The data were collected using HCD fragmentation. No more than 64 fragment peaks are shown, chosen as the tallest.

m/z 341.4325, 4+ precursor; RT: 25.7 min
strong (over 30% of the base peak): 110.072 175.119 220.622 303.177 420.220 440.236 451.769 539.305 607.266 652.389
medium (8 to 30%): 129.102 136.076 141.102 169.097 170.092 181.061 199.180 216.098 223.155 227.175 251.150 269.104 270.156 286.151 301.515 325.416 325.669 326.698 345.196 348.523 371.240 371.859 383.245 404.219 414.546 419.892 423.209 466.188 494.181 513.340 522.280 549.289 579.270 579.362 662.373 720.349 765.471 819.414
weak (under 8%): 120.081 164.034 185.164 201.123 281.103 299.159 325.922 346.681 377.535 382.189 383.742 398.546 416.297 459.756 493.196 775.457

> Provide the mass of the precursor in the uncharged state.
Take the m/z, subtract 1.00728, multiply what remains by 4, and you get 1361.701 Da.

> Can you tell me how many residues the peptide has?
It has 11 residues.

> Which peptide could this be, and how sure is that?
SQNMHLIVHQR
Reliability: confident

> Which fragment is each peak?
175.119: y1; 303.177: y2; 440.236: y3; 220.622: y3^2+; 539.305: y4; 270.156: y4^2+; 652.389: y5; 326.698: y5^2+; 765.471: y6; 451.769: y7^2+; 301.515: y7^3+; 345.196: y8^3+; 216.098: b2; 286.151: y2-17; 423.209: y3-17; 522.280: y4-17; 199.180: int(LI-28); 223.155: int(HL-28); 227.175: int(LI); 251.150: int(HL); 269.104: int(MH); 382.189: int(MHL); 110.072: imm. H

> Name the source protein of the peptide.
Endothelial zinc finger protein induced by tumor necrosis factor alpha (ZNF71, Q9NQZ8), residues 252 to 262.